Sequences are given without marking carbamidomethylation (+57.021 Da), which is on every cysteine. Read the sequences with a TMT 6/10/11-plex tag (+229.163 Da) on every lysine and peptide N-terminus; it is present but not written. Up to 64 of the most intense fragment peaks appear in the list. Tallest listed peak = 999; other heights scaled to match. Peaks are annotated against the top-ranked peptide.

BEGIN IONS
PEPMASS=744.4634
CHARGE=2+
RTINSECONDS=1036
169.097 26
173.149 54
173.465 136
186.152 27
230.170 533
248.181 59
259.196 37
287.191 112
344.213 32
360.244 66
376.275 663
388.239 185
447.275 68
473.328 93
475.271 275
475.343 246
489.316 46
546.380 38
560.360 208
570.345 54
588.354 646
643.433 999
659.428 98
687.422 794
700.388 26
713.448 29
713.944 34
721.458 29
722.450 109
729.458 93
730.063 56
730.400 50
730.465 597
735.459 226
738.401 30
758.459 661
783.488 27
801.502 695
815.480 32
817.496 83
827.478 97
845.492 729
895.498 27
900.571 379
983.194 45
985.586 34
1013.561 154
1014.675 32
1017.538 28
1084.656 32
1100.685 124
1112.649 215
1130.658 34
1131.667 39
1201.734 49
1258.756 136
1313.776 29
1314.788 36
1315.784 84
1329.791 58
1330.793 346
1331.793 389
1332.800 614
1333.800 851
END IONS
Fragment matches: y1 at 376.275, y2 at 475.343, y3 at 546.380, y4 at 643.433, y5 at 730.465, y6 at 801.502, y7 at 900.571, y9 at 1100.685, y10 at 1201.734, b1 at 287.191, b2 at 388.239, b3 at 475.271, b4 at 588.354, b5 at 687.422, b6 at 758.459, b7 at 845.492, b10 at 1112.649, y6-H2O at 783.488, b4-H2O at 570.345, b7-H2O at 827.478, a1 at 259.196, a2 at 360.244, a3 at 447.275, a4 at 560.360, a5 at 659.428, a7 at 817.496, a10 at 1084.656, prec-H2O++ at 735.459, int PA at 169.097, intact tag at 230.170
ID: GTSLVASPAVK (confidence 0.99)
Mods: only the fixed ones; Calculated monoisotopic mass: 1486.9125 Da; Intensity explained: 70%; Backbone bonds with an ion: 10 of 10; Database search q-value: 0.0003; Protein's organism: Chaetomium thermophilum

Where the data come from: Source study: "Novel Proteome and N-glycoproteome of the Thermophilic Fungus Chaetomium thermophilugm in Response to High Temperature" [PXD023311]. Sample from Thermochaetoides thermophila. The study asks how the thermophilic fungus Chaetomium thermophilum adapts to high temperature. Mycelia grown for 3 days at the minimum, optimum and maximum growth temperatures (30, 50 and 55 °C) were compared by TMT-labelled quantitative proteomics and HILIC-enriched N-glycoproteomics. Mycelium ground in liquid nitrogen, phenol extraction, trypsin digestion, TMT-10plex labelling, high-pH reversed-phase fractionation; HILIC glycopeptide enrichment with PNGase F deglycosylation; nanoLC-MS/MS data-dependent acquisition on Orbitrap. The sample: strain: CGMCC 3.17990; material: mycelium; medium: CCM medium; time: 3 days growth; temperature: 30, 50 and 55 °C mixed in one TMT set; fraction: 1. The protease used was trypsin. Instrument: Q Exactive Plus; fragmentation: HCD.